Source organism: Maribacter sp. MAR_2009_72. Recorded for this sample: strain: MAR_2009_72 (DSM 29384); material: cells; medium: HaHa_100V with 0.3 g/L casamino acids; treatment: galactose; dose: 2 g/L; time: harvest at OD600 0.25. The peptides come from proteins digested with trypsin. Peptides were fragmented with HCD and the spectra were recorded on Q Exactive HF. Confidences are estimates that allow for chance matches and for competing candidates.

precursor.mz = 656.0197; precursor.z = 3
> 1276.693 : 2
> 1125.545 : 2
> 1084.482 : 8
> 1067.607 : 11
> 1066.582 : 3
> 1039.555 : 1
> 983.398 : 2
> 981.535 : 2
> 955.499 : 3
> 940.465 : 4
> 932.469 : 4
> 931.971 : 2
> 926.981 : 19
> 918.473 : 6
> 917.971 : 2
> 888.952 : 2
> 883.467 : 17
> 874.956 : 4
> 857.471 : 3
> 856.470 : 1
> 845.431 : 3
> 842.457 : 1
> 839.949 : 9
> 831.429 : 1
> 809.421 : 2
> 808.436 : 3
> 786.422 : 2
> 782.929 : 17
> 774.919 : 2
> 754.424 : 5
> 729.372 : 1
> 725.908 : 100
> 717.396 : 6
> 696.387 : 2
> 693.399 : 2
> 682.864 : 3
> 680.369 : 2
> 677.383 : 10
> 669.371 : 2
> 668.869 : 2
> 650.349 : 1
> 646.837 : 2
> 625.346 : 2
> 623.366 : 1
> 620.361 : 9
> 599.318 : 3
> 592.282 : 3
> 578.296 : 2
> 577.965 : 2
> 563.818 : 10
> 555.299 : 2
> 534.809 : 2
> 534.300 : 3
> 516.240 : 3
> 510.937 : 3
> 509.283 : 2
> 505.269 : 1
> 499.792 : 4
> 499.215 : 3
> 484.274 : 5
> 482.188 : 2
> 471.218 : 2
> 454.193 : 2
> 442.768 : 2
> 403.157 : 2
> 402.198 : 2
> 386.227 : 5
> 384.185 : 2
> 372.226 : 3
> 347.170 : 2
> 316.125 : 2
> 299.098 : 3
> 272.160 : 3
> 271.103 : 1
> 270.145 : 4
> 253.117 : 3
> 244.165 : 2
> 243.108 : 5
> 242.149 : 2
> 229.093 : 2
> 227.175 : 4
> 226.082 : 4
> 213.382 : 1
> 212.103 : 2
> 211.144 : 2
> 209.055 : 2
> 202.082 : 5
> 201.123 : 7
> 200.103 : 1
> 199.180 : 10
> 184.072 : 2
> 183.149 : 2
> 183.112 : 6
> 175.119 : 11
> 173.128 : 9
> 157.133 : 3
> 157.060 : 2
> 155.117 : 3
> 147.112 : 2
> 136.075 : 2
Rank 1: LSSNNPNLQNIPIRTER, probability 99%
PTMs: none; Formula: C82H140N28O28; Theoretical neutral mass: 1965.0392 Da; Mass error: -1.0 ppm; Explained intensity: 65%; Cleavages seen: 12 of 16; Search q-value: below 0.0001; Measured neutral mass: 1965.037 Da; Stretches of unproven order: P12-E16
Interpreted peaks:
y1	175.12
y6(2+)	386.23
y7(2+)	442.77
y8(2+)	499.79
y9(2+)	563.82
y10(2+)	620.36
y11(2+)	677.38
y12(2+)	725.91
y13(2+)	782.93
y14(2+)	839.95
y15(2+)	883.47
y16(2+)	926.98
b2	201.12
b4	402.20
b5	516.24
y6-17	754.42
y11-17(2+)	668.87
y12-17(2+)	717.40
y15-17(2+)	874.96
y16-18(2+)	917.97
y16-17(2+)	918.47
b2-18	183.11
b3-18	270.15
b4-18	384.19
b5-17	499.22
a2	173.13
p-17(3+)	650.35
int(IP-28)	183.15
int(SN-18)	184.07
int(SN)	202.08
int(IP)	211.14
int(NP)	212.10
int(NN)	229.09
int(LQ)	242.15
int(QN)	243.11
int(SNN)	316.13
int(SSNN)	403.16
int(PNLQNI)	680.37
y11-17(2+) 13C	669.37